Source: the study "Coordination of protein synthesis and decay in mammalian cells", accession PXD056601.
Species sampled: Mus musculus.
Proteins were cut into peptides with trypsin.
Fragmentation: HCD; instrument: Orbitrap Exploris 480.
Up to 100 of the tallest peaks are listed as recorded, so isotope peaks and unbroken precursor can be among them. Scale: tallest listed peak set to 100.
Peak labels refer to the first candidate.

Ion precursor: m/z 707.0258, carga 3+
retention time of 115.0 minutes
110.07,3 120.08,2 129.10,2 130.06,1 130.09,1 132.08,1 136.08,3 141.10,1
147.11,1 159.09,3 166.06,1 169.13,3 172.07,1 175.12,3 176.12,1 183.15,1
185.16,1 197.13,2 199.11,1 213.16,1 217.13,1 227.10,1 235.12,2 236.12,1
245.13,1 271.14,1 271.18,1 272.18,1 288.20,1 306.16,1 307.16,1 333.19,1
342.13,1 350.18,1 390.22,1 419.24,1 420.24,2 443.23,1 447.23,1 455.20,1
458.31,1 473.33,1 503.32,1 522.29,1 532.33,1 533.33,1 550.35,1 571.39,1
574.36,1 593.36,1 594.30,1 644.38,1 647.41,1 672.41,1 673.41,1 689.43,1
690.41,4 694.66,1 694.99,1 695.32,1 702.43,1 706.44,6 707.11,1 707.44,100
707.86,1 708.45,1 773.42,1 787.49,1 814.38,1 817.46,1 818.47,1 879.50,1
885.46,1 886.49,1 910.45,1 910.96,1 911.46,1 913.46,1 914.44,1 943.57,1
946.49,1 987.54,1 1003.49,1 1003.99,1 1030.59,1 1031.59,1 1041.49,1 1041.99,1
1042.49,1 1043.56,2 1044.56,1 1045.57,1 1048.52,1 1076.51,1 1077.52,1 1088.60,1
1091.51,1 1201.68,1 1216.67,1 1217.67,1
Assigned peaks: 136.08 = Imm-Y, 159.09 = Imm-W, 175.12 = y1, 176.12 = y1 13C, 271.18 = y2-NH3, 272.18 = a2, 288.20 = y2, 342.13 = int. PED, 458.31 = y4, 571.39 = y5, 702.43 = y6, 814.38 = b6, 817.46 = y7, 818.47 = y7 13C, 885.46 = a7, 910.45 = y15²⁺, 910.96 = y15²⁺ 13C, 911.46 = y15²⁺ 13C2, 913.46 = b7, 946.49 = y8, 1003.49 = y16²⁺, 1003.99 = y16²⁺ 13C, 1043.56 = y9, 1044.56 = y9 13C, 1045.57 = y9 13C2, 1048.52 = a8, 1076.51 = b8, 1077.52 = b8 13C
Interpretation: IWEDRNVYPEDMIVALR
Posterior probability: 99%
Close rivals: none
PTMs: none
Formula: C95H147N25O28S
Precursor error: -0.6 ppm
Share of listed intensity explained: 14%
Bond coverage: 12 of 16
Protein: Regulation of nuclear pre-mRNA domain-containing protein 2 (Rprd2, Q6NXI6)
Location: 126-142
Taxon: Mus musculus
Precursor neutral mass: 2118.056 Da
Residues whose order the peaks leave open: E3-N6, V14-A15